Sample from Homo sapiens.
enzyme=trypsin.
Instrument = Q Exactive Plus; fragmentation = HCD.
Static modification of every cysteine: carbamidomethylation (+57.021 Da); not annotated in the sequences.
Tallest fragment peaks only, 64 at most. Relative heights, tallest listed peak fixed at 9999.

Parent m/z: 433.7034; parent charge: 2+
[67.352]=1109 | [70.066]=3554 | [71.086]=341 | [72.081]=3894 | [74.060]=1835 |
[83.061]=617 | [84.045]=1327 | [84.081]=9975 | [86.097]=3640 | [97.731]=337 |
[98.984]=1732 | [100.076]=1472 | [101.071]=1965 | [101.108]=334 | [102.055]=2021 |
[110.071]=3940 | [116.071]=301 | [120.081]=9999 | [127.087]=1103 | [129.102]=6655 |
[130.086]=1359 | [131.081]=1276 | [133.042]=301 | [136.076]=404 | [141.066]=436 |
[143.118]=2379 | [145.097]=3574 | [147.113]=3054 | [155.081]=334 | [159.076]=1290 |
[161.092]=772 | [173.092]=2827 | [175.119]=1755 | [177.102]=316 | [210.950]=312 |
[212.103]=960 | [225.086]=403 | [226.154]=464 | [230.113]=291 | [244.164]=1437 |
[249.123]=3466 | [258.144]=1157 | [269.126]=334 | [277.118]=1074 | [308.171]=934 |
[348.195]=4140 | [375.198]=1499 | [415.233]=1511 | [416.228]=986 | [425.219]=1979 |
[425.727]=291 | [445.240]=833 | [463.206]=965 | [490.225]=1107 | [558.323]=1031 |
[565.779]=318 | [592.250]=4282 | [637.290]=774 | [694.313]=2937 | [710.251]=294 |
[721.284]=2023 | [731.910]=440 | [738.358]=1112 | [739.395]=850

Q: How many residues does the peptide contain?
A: 9 residues.

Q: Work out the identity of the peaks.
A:
mz,ion
147.113,y1
375.198,y4
490.225,y5
637.290,y6
694.313,y7
173.092,b2
230.113,b3
129.102,y1-H2O
130.086,y1-NH3
155.081,b2-H2O
212.103,b3-H2O
145.097,a2
74.060,imm T
84.081,imm K-NH3
101.108,imm K
120.081,imm F

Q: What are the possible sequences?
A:
  ATGFDGGNK: secure

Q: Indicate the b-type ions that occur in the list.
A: b2 and b3.

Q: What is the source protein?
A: THO complex subunit 2 (THOC2, Q8NI27), residues 1076 to 1084.